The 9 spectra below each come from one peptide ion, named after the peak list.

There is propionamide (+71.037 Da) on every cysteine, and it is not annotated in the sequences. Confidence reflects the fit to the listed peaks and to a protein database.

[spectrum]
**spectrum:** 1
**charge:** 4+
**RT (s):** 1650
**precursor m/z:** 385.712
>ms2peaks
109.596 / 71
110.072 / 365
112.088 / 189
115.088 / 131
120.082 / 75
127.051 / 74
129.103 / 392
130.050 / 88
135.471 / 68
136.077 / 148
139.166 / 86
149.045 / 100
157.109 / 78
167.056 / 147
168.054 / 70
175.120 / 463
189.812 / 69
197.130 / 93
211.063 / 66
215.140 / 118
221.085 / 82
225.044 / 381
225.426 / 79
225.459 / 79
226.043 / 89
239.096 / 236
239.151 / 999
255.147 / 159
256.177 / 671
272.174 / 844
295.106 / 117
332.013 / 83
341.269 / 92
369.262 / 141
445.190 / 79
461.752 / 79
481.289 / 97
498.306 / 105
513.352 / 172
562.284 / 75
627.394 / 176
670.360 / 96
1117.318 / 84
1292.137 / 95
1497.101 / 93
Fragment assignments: 175.120 = y1, 272.174 = y2, 513.352 = y4, 627.394 = y5, 256.177 = b2, 369.262 = b3, 498.306 = b4, 670.360 = b6, 157.109 = y1-H2O, 255.147 = y2-NH3, 239.151 = b2-NH3, 341.269 = a3, 112.088 = Imm-R-NH3
Putative IDs:
- VRIEGDNENKLPR [0.99]
Modified residues: none; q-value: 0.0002; From protein: RNA-binding protein FXR1 (FXR1, P51114); Residues whose order the peaks leave open: V1-R2, G5-D6, N7-E8, K10-L11

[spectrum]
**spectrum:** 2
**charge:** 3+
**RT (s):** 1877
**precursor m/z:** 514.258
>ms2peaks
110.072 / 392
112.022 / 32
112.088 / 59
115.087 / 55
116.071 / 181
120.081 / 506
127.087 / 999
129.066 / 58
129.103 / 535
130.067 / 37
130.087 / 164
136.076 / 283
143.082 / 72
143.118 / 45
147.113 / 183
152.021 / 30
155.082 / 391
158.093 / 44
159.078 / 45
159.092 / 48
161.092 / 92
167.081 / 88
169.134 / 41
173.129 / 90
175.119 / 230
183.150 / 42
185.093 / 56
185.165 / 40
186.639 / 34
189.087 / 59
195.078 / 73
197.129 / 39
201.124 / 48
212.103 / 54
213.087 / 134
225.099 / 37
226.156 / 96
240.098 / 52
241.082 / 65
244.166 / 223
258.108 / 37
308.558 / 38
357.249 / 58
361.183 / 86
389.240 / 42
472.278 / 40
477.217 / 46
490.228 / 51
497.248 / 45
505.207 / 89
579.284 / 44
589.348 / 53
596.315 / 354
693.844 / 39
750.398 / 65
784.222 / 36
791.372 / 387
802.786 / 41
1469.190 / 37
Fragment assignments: 175.119 = y1, 361.183 = y3, 490.228 = y4, 791.372 = y7, 693.844 = y13^2, 155.082 = b2, 750.398 = b8, 158.093 = y1-NH3, 127.087 = a2, 596.315 = int(PGLRGD), 112.088 = Imm-R-NH3, 120.081 = Imm-F
Putative IDs:
- GPPGLRGDPGFEGER [0.90]
Modified residues: none; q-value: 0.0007; From protein: Collagen alpha-1(VI) chain (COL6A1, P12109); Residues whose order the peaks leave open: G1-P2, P3-D8, P9-F11, G13-E14

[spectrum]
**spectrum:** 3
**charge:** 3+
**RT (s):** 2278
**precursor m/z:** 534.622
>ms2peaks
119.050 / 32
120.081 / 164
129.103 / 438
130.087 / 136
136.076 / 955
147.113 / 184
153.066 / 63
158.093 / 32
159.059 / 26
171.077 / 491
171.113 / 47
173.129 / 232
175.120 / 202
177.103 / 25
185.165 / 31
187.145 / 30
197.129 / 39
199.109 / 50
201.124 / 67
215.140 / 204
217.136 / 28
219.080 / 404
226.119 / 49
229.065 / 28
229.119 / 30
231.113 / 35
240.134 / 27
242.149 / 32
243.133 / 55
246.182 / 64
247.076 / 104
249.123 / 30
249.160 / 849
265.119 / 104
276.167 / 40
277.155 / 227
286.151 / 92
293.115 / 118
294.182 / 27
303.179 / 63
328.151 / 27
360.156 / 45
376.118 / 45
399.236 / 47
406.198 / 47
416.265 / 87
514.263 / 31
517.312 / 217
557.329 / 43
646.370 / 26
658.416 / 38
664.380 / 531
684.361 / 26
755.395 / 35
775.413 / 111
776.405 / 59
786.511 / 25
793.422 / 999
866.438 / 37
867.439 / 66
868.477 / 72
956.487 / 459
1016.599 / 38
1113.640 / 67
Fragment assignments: 147.113 = y1, 246.182 = y2, 658.416 = y6, 786.511 = y7, 1016.599 = y9, 557.329 = y10^2, 247.076 = b2, 376.118 = b3, 129.103 = y1-H2O, 130.087 = y1-NH3, 229.065 = b2-H2O, 219.080 = a2
Putative IDs:
- DMELPTEKEVALVK [0.90]
Modified residues: none; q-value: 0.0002; From protein: Microtubule-associated protein 4 (MAP4, P27816); Residues whose order the peaks leave open: D1-M2, T6-E7, E9-L12

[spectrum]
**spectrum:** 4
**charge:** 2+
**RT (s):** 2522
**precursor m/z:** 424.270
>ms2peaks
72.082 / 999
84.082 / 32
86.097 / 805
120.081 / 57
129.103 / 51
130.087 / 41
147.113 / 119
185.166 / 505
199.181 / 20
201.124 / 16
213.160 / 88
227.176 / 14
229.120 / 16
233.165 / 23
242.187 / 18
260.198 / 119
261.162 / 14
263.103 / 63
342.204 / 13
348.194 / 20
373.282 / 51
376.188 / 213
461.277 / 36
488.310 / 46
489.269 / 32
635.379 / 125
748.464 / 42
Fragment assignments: 147.113 = y1, 260.198 = y2, 373.282 = y3, 488.310 = y4, 635.379 = y5, 748.464 = y6, 213.160 = b2, 129.103 = y1-H2O, 130.087 = y1-NH3, 242.187 = y2-H2O, 185.166 = a2, 199.181 = int(IL-CO), 201.124 = int(DI-CO), 227.176 = int(IL), 229.120 = int(DI), 233.165 = int(LF-CO), 261.162 = int(LF), 263.103 = int(FD), 342.204 = int(DIL), 376.188 = int(LFD), 489.269 = int(LFDI), 72.082 = Imm-V, 84.082 = Imm-K-NH3, 86.097 = Imm-L/I, 120.081 = Imm-F
Putative IDs:
- VLFDILK [0.99]
Modified residues: none; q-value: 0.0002; From protein: Olfactory receptor 5AC2 (OR5AC2, Q9NZP5); Residues whose order the peaks leave open: none

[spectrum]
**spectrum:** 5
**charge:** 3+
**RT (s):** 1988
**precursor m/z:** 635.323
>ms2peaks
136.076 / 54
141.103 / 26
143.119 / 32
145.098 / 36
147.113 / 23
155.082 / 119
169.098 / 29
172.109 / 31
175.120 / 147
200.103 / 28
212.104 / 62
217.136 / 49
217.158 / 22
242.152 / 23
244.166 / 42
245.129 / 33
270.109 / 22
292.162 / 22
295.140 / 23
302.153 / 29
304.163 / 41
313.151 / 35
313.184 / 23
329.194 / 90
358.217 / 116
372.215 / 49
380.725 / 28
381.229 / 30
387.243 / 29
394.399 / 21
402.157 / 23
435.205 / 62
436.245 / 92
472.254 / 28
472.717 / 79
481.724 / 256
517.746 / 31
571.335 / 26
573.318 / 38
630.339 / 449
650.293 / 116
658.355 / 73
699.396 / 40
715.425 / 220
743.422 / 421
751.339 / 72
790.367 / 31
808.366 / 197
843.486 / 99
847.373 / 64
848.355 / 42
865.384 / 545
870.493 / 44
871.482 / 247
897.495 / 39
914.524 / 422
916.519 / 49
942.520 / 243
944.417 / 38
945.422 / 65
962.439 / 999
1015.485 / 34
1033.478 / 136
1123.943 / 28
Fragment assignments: 175.120 = y1, 304.163 = y2, 435.205 = y3, 650.293 = y5, 751.339 = y6, 808.366 = y7, 865.384 = y8, 962.439 = y9, 481.724 = y9^2, 1033.478 = y10, 329.194 = b3, 573.318 = b5, 630.339 = b6, 743.422 = b7, 372.215 = b7^2, 871.482 = b8, 436.245 = b8^2, 942.520 = b9, 847.373 = y8-H2O, 848.355 = y8-NH3, 945.422 = y9-NH3, 472.717 = y9-H2O^2, 155.082 = b2-H2O, 145.098 = a2, 715.425 = a7, 843.486 = a8, 914.524 = a9, 141.103 = int(AP-CO), 169.098 = int(AP), 172.109 = int(QA-CO), 200.103 = int(QA), 212.104 = int(PGG), 217.136 = int(PF-CO), 242.152 = int(IQ), 245.129 = int(PF), 302.153 = int(PFG), 313.151 = int(PGGT)
Putative IDs:
- TARPFGIQAPGGTSQMER [0.99]
Modified residues: none; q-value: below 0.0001; From protein: Synaptopodin (SYNPO, Q8N3V7); Residues whose order the peaks leave open: T1-R3, P4-F5, S14-Q15

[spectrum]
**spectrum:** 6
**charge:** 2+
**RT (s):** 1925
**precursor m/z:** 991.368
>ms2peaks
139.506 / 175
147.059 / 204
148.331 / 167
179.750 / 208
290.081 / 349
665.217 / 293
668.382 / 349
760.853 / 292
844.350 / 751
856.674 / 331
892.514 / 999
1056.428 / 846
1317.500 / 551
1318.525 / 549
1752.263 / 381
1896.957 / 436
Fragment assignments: 844.350 = y6, 1056.428 = y8, 1317.500 = y10, 290.081 = b2, 665.217 = b5, 147.059 = a1
Putative IDs:
- CDM(+15.99)EVSCPDGYTCCR [0.90]
Modified residues: oxidation on M3; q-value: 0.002; From protein: Progranulin (GRN, P28799); Residues whose order the peaks leave open: C1-D2, M3-V5, S6-C7, P8-D9, G10-R15

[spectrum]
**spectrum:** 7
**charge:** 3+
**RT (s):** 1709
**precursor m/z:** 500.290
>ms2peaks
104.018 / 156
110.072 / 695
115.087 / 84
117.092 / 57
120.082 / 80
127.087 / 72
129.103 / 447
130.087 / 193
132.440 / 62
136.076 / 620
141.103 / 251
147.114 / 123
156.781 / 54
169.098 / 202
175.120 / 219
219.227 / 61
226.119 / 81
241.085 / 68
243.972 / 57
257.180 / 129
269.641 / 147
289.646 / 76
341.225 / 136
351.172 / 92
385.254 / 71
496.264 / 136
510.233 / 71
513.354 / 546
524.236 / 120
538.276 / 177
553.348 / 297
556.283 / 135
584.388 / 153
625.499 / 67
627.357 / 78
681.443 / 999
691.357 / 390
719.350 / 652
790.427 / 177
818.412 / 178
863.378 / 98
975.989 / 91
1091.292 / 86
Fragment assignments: 147.114 = y1, 513.354 = y4, 257.180 = y4^2, 584.388 = y5, 681.443 = y6, 341.225 = y6^2, 556.283 = b5, 719.350 = b6, 818.412 = b7, 129.103 = y1-H2O, 130.087 = y1-NH3, 538.276 = b5-H2O, 269.641 = b5-H2O^2, 351.172 = b6-H2O^2, 691.357 = a6, 790.427 = a7, 141.103 = int(PA-CO), 169.098 = int(PA), 226.119 = int(QP), 136.076 = Imm-Y
Putative IDs:
- SRQPSYVPAPLRK [0.99]
Modified residues: none; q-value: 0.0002; From protein: LIM domain only protein 7 (LMO7, Q8WWI1); Residues whose order the peaks leave open: S1-S5, P10-R12

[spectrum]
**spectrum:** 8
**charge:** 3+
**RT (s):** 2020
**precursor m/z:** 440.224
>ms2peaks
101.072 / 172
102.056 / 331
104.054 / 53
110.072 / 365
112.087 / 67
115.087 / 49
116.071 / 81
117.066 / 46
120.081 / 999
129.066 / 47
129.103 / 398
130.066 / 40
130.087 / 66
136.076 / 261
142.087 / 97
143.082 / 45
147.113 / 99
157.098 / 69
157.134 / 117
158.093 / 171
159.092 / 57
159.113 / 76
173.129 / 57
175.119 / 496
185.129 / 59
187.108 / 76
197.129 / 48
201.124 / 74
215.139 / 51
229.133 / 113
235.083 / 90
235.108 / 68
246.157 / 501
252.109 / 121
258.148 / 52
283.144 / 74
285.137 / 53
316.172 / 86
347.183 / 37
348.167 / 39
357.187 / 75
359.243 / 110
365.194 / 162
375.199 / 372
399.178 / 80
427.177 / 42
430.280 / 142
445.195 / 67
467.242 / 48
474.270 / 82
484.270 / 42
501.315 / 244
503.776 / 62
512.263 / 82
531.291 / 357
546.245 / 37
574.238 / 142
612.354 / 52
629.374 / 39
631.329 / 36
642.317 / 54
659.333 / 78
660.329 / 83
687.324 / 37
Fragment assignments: 175.119 = y1, 246.157 = y2, 375.199 = y3, 474.270 = y4, 531.291 = y5, 660.329 = y6, 365.194 = b3, 512.263 = b4, 659.333 = b5, 158.093 = y1-NH3, 229.133 = y2-NH3, 357.187 = y3-H2O, 642.317 = y6-H2O, 347.183 = b3-H2O, 348.167 = b3-NH3, 484.270 = a4, 129.103 = int(GV-CO), 157.098 = int(GV), 252.109 = int(NH), 285.137 = int(HF), 399.178 = int(NHF), 546.245 = int(NHFF), 102.056 = Imm-E, 110.072 = Imm-H, 112.087 = Imm-R-NH3, 120.081 = Imm-F
Putative IDs:
- LNHFFEGVEAR [0.99]
Modified residues: none; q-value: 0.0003; From protein: Exocyst complex component 1 (EXOC1, Q9NV70); Residues whose order the peaks leave open: L1-H3

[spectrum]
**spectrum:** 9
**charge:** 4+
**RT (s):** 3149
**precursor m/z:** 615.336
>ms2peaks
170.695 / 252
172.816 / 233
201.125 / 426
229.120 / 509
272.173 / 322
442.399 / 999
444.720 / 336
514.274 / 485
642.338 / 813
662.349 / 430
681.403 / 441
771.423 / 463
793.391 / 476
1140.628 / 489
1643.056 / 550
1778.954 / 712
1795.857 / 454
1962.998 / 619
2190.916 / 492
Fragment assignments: 272.173 = y2, 514.274 = y4, 642.338 = y5, 1140.628 = y9, 662.349 = b6, 793.391 = b7, 1778.954 = y15-H2O
Putative IDs:
- DKSFLAMVVDIVQELKQQNPR [0.90]
Modified residues: none; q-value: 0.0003; From protein: Pyridoxal kinase (PDXK, O00764); Residues whose order the peaks leave open: D1-A6, V8-V12, Q13-K16, Q18-N19, P20-R21

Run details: Organism(s): Homo sapiens. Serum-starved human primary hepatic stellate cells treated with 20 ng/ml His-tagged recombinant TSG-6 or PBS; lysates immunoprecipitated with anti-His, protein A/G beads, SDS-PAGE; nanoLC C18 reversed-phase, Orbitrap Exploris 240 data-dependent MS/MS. Sample conditions: material: primary hepatic stellate cells; treatment: recombinant His-tagged TSG-6; time: 2 h; extract: anti-His tag co-immunoprecipitation. Proteolysis: trypsin. Method used for fragmentation: HCD.